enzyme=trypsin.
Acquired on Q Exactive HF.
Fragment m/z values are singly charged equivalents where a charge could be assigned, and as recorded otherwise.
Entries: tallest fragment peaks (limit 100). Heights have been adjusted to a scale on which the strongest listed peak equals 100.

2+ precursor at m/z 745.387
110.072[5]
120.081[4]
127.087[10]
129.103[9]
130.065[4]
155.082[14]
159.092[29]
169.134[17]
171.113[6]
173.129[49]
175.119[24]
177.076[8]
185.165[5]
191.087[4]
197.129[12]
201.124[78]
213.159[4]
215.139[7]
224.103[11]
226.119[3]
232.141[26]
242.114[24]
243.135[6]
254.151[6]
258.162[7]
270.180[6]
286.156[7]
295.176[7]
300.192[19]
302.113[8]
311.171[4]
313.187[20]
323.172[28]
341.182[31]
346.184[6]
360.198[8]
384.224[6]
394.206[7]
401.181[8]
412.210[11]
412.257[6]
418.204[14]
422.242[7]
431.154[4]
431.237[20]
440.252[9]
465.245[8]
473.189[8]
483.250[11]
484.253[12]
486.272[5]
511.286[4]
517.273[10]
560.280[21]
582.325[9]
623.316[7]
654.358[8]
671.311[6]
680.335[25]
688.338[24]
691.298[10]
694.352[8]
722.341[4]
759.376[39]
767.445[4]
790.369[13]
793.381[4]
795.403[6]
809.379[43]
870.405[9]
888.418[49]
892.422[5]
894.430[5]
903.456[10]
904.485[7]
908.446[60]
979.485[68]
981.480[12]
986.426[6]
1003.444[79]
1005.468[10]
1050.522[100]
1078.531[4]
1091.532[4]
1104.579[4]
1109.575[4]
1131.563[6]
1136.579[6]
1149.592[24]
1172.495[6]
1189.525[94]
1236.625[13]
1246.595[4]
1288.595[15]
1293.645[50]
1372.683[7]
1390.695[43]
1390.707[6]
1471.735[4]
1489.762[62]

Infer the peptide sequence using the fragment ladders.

Since the precursor at m/z 745.387 has charge 2+, its neutral mass is 1488.759 Da.

Starting from water plus a proton (19.018), the y series reads from the C-terminus:
y1 175.119: +156.101 = R
y2 232.141: +57.022 = G
y? 418.204: +186.063 = a mass that would fit W, or A + D, or E + G
y? 517.273: +99.069 = V
y? 680.335: +163.062 = Y
y? 809.379: +129.044 = E
y? 908.446: +99.067 = V
y? 979.485: +71.039 = A
y? 1050.522: +71.037 = A
y? 1149.592: +99.070 = V
y? 1236.625: +87.033 = S
y? 1293.645: +57.020 = G
y? 1390.695: +97.050 = P
From: last y ion; to: whole peptide (MH+); difference: 99.07 = V

Reading from the N-terminal end, the b series starts at a proton (1.007):
b2 197.129: +196.122 = a mass that would fit P + V
b3 254.151: +57.022 = G
b4 341.182: +87.031 = S
b5 440.252: +99.070 = V
b6 511.286: +71.034 = A
b7 582.325: +71.039 = A

Reading, N- to C-terminus: VPGSVAAVEYV[186.063 Da]GR (unresolved stretches are given as masses).

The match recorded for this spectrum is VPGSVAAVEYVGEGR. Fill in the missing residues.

Gap 186.063 -> GE (186.064)
The whole peptide comes to 1488.757 Da, against 1488.759 measured.

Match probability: 99%
Peak assignments: y1 175.119, y2 232.141, y4 418.204, y5 517.273, y6 680.335, y7 809.379, y8 908.446, y9 979.485, y10 1050.522, y11 1149.592, y12 1236.625, y13 1293.645, y14 1390.695, b2 197.129, b3 254.151, b4 341.182, b5 440.252, b6 511.286, b7 582.325, y4-NH3 401.181, y14-H2O 1372.683, b4-H2O 323.172, b5-H2O 422.242, a2 169.134, a4 313.187, a5 412.257, prec 1489.762, internal PGS-H2O 224.103, internal PGS 242.114